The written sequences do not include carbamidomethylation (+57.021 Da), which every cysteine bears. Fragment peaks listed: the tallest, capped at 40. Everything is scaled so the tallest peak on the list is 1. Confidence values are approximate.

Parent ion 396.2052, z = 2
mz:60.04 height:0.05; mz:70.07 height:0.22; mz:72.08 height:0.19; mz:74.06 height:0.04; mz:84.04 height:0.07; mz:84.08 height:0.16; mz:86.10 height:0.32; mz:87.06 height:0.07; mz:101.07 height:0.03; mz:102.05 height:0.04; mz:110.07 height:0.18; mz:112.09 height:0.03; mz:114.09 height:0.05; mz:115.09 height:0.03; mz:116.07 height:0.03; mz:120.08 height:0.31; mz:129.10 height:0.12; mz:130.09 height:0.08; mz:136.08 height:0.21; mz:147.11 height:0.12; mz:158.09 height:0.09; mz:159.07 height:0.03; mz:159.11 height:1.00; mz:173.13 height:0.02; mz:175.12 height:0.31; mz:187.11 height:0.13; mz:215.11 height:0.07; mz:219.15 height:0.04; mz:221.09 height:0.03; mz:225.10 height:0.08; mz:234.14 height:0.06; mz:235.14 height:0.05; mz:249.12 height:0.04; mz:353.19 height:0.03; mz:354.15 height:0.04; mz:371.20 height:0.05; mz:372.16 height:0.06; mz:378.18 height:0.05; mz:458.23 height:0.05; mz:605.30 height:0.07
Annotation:
147.11 → y1
234.14 → y2
371.20 → y3
458.23 → y4
605.30 → y5
187.11 → b2
129.10 → y1-H2O
130.09 → y1-NH3
353.19 → y3-H2O
60.04 → a1
159.11 → a2
225.10 → SH internal
354.15 → FSH-H2O internal
372.16 → FSH internal
72.08 → immonium V
84.08 → immonium K-NH3
110.07 → immonium H
120.08 → immonium F
Peptide call: SVFSHSK [secure]
Chemical formula: C35H54N10O11; Theoretical neutral mass: 790.3974 Da; Precursor mass error: -1.9 ppm; Share of listed intensity explained: 60%; Backbone bonds with an ion: 5 of 6; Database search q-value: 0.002; Organism: Homo sapiens; Observed mass: 790.396 Da

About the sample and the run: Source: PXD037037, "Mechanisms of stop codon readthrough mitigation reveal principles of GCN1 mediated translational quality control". The study's record names Caenorhabditis elegans and Homo sapiens. The peptides come from proteins digested with trypsin. Data were collected with HCD fragmentation on Q Exactive HF.